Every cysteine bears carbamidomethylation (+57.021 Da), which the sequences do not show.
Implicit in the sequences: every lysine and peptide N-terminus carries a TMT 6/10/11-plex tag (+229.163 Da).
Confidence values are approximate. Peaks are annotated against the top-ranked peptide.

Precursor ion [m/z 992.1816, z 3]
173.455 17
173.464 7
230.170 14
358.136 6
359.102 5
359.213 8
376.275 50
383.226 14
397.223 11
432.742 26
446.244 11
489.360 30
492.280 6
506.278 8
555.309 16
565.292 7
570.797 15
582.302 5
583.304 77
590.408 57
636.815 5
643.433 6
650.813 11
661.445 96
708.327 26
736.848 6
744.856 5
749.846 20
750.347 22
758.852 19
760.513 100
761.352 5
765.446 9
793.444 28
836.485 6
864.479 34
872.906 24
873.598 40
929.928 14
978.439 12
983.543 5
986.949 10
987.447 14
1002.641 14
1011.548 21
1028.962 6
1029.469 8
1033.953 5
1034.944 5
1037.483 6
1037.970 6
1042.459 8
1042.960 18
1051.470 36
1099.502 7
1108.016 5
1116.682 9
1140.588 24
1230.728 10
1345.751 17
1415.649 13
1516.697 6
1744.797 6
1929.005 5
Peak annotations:
376.275 → y(1)+
489.360 → y(2)+
590.408 → y(3)+
661.445 → y(4)+
760.513 → y(5)+
873.598 → y(6)+
1002.641 → y(7)+
1116.682 → y(8)+
1230.728 → y(9)+
1345.751 → y(10)+
359.213 → b(1)+
446.244 → b(2)+
583.304 → b(3)+
793.444 → b(5)+
397.223 → b(5)++
864.479 → b(6)+
432.742 → b(6)++
1011.548 → b(7)+
506.278 → b(7)++
1140.588 → b(8)+
570.797 → b(8)++
650.813 → b(9)++
1415.649 → b(10)+
708.327 → b(10)++
1516.697 → b(11)+
758.852 → b(11)++
1744.797 → b(13)+
872.906 → b(13)++
929.928 → b(14)++
986.949 → b(15)++
1051.470 → b(16)++
1108.016 → b(17)++
643.433 → y(4)-H2O+
565.292 → b(3)-H2O+
749.846 → b(11)-H2O++
978.439 → b(15)-NH3++
1042.459 → b(16)-H2O++
1042.960 → b(16)-NH3++
1099.502 → b(17)-NH3++
555.309 → a(3)+
765.446 → a(5)+
836.485 → a(6)+
358.136 → internal NNE
230.170 → intact tag
750.347 → b(11)-H2O++ isotope
987.447 → b(15)++ isotope
Sequences that fit:
  ESHPLAFECDTLDNNEIVATIK (firm)
Modified residues: only the fixed ones | Matched intensity: 89% | Protein: Sperm acrosome membrane-associated protein 1 (SPACA1, Q9HBV2) | Protein's organism: Homo sapiens

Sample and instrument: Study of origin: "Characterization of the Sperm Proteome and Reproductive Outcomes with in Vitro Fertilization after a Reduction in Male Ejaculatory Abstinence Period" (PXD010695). The sample originates from Homo sapiens. The protease used was trypsin. Spectra from Orbitrap Fusion, fragmentation method HCD.